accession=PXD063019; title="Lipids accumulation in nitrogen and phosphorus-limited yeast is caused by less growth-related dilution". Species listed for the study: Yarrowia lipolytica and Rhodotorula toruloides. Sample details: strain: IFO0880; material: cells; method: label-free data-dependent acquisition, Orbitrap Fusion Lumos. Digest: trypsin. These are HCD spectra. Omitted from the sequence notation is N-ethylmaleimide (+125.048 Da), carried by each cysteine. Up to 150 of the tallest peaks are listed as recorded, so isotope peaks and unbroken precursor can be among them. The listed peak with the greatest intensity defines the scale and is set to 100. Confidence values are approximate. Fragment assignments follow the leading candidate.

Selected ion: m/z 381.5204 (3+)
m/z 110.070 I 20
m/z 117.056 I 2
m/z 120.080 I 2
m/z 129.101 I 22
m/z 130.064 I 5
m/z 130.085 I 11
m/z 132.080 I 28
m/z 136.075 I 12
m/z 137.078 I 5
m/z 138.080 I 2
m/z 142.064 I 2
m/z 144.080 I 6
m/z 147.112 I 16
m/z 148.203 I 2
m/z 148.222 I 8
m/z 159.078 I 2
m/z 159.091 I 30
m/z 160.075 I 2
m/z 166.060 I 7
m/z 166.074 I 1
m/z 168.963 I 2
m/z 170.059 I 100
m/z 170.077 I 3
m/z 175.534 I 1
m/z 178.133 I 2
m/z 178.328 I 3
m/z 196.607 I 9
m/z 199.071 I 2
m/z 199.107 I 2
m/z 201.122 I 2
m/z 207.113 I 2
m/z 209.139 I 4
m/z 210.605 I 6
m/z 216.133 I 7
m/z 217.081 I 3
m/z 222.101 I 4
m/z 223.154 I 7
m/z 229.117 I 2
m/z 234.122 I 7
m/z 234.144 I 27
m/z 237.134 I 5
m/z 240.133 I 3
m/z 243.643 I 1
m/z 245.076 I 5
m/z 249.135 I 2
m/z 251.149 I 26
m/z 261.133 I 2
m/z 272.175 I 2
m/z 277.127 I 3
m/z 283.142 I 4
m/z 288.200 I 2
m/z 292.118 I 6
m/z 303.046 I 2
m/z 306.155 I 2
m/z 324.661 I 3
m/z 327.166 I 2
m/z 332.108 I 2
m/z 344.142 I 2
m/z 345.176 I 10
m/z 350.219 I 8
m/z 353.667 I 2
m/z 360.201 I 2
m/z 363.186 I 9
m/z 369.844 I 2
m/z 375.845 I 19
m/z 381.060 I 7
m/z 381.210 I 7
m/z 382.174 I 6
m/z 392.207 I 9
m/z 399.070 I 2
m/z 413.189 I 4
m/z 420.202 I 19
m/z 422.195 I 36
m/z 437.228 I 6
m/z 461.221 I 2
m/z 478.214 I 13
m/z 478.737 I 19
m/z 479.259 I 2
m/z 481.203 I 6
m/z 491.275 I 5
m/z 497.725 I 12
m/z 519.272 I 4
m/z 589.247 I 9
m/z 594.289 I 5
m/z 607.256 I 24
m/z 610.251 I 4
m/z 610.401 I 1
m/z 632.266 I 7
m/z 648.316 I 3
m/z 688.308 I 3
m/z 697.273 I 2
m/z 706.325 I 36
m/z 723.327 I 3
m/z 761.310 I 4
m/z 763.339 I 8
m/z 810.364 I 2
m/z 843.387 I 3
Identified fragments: 422.195 (y7++) | 706.325 (y6) | 159.091 (immonium W) | 234.144 (y2) | 251.149 (internal LH) | 607.256 (y5) | 129.101 (y1-H2O) | 110.070 (immonium H) | 375.845 (p-NH3+++) | 478.737 (y8++) | 147.112 (y1) | 478.214 (y4) | 130.085 (y1-NH3) | 345.176 (y3-H2O) | 363.186 (y3) | 589.247 (y5-H2O) | 350.219 (internal LHV) | 216.133 (y2-H2O) | 223.154 (internal LH-CO) | 481.203 (internal HVED) | 437.228 (b3) | 237.134 (internal HV) | 245.076 (internal ED) | 209.139 (internal HV-CO) | 413.189 (y7-H2O++) | 217.081 (internal ES) | 688.308 (y6-H2O) | 843.387 (y7) | 332.108 (internal DES) | 229.117 (internal VE) | 199.071 (internal ES-H2O) | 353.667 (y6++) | 201.122 (internal VE-CO) | 344.142 (internal VED) | 272.175 (a2) | 479.259 (internal LHVE)
What it could be: {"WLHVEDESK": "99%"}
Mods: none
Elemental formula: C51H75N13O17
Monoisotopic mass: 1141.5404 Da
Matched intensity: 52%
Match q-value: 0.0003
Stretches of unproven order: none